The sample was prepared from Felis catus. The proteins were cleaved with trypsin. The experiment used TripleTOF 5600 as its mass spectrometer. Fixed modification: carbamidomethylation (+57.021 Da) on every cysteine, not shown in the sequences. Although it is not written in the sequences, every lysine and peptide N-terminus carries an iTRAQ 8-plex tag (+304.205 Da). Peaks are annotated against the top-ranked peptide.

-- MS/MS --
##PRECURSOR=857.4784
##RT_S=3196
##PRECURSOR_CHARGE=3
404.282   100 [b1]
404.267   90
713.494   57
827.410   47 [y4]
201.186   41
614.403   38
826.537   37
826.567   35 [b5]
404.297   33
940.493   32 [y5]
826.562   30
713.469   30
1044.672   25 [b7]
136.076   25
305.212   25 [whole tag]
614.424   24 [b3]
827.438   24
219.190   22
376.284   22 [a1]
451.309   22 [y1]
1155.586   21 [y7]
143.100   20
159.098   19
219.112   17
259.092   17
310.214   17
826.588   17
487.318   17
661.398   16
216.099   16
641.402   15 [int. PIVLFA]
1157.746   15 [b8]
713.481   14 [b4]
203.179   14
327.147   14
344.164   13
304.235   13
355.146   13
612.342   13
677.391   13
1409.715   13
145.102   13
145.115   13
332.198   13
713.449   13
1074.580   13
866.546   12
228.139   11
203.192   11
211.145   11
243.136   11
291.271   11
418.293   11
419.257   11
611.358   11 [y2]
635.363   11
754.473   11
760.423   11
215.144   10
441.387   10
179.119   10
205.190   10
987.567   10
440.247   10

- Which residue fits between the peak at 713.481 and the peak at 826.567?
  Here the gap is 113.086, a match for leucine or isoleucine (L/I) with its residue mass of 113.084.

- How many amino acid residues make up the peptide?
  17 residues long.

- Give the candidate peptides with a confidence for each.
  VPIVLFALEENTISECK, probability 99%

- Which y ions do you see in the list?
  y1, y2, y4, y5 and y7.

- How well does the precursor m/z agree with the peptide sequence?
  Theoretical m/z 857.4835; mass error -6.0 ppm.

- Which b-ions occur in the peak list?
  b1, b3, b4, b5, b7 and b8.

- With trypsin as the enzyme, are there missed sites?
  None.